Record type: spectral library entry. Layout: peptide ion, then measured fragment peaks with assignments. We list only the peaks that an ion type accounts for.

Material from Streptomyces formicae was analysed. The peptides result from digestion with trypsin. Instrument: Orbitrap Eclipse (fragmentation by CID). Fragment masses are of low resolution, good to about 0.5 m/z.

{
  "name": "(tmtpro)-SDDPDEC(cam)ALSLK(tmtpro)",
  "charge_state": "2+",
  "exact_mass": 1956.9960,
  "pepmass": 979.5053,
  "peaks": [
  {"mz": 451.3, "intensity": 8, "ion": "y1+"},
  {"mz": 507.3, "intensity": 8, "ion": "b2+"},
  {"mz": 564.4, "intensity": 6, "ion": "y2+"},
  {"mz": 622.3, "intensity": 65, "ion": "b3+"},
  {"mz": 651.4, "intensity": 19, "ion": "y3+"},
  {"mz": 652.4, "intensity": 3, "ion": "y3+ 13C"},
  {"mz": 764.5, "intensity": 7, "ion": "y4+"},
  {"mz": 816.4, "intensity": 2, "ion": "b5-H2O+"},
  {"mz": 834.4, "intensity": 17, "ion": "b5+"},
  {"mz": 963.3, "intensity": 3, "ion": "b6+"},
  {"mz": 970.6, "intensity": 2, "ion": "prec-H2O++"},
  {"mz": 995.5, "intensity": 4, "ion": "y6+"},
  {"mz": 1123.5, "intensity": 5, "ion": "b7+"},
  {"mz": 1124.6, "intensity": 15, "ion": "y7+"},
  {"mz": 1125.6, "intensity": 2, "ion": "y7+ 13C"},
  {"mz": 1194.5, "intensity": 9, "ion": "b8+"},
  {"mz": 1195.5, "intensity": 2, "ion": "b8+ 13C"},
  {"mz": 1307.6, "intensity": 24, "ion": "b9+"},
  {"mz": 1308.5, "intensity": 3, "ion": "b9+ 13C"},
  {"mz": 1318.6, "intensity": 3, "ion": "y9-H2O+"},
  {"mz": 1336.7, "intensity": 100, "ion": "y9+"},
  {"mz": 1337.7, "intensity": 19, "ion": "y9+ 13C"},
  {"mz": 1394.6, "intensity": 7, "ion": "b10+"},
  {"mz": 1451.7, "intensity": 18, "ion": "y10+"},
  {"mz": 1489.7, "intensity": 9, "ion": "b11-H2O+"},
  {"mz": 1507.7, "intensity": 8, "ion": "b11+"},
  {"mz": 1508.6, "intensity": 3, "ion": "b11+ 13C"},
  {"mz": 1566.8, "intensity": 3, "ion": "y11+"}
]
}
Probability correct: 99%